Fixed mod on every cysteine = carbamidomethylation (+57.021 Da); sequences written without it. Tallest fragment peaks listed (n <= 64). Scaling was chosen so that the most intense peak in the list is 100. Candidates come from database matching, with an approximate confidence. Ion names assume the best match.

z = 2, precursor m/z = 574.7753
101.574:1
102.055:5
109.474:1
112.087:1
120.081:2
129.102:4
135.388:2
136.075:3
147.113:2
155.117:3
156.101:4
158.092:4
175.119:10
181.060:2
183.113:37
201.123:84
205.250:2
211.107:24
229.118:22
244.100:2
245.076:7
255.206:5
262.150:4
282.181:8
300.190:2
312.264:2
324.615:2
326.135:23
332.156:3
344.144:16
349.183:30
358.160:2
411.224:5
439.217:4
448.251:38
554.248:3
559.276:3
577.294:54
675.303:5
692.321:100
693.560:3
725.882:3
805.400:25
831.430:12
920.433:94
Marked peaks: 692.321 = y6+; 920.433 = y8+; 201.123 = a2+; 577.294 = y5+; 448.251 = y4+; 349.183 = y3+; 805.400 = y7+; 211.107 = b2-H2O+; 326.135 = b3-H2O+; 229.118 = b2+; 344.144 = b3+; 175.119 = y1+; 245.076 = internal-DE; 102.055 = a1+; 262.150 = y2+; 439.217 = b4-H2O+; 158.092 = y1-NH3+; 332.156 = y3-NH3+; 554.248 = b5-H2O+; 358.160 = internal-LDE; 112.087 = imm R-NH3
Top hit: EVDLDEVSSR
Assignment confidence: confident, 99%
Modifications: none | Elemental formula: C46H77N13O21 | Monoisotopic mass: 1147.5357 Da | Precursor error: +0.3 ppm | Explained intensity: 83% | Bonds covered: 8 of 9 | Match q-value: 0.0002 | Protein's organism: Drosophila melanogaster | Precursor neutral mass: 1147.536 Da | Order not shown by the fragments: E1-V2

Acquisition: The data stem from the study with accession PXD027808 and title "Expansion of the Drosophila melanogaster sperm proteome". Organism(s): Drosophila melanogaster. The sample: strain: w1118; material: sperm from seminal vesicles; time: 7 days old; medium: cornmeal medium. enzyme=trypsin. Analysis was carried out on Q Exactive.